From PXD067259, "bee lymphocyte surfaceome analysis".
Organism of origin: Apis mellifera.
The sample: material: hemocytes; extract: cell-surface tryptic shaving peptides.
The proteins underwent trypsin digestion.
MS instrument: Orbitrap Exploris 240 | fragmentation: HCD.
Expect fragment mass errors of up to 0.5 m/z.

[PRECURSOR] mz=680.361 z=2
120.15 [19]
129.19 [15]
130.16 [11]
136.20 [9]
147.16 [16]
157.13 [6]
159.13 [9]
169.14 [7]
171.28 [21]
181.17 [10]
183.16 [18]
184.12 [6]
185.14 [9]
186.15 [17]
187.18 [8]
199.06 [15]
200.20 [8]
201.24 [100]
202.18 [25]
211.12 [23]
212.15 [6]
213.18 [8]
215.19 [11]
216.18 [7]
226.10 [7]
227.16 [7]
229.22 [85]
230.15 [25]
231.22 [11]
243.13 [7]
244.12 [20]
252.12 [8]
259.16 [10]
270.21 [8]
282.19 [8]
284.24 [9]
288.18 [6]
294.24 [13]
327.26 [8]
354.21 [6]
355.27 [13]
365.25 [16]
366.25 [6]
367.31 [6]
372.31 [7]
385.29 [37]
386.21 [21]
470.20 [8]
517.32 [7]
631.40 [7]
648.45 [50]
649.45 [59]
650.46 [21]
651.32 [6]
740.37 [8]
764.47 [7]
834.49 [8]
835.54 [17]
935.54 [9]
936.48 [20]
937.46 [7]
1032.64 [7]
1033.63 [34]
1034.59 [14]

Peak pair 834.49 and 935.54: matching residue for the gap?
Subtraction gives 101.05, which matches the residue mass of threonine (T) (101.05).

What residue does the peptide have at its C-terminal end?
That is lysine (K).

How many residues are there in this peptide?
It has 13 residues.

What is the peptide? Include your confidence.
  EVVPTADPSVAFK (near certain)

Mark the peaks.
imm(F) (120.15), y(1)-18 (129.19), y(1) (147.16), a(2) (201.24), b(2)-18 (211.12), b(2) (229.22), y(2) (294.24), y(3) (365.25), y(6)-17 (631.40), y(6) (648.45), y(8) (834.49), y(9) (935.54), y(10) (1032.64)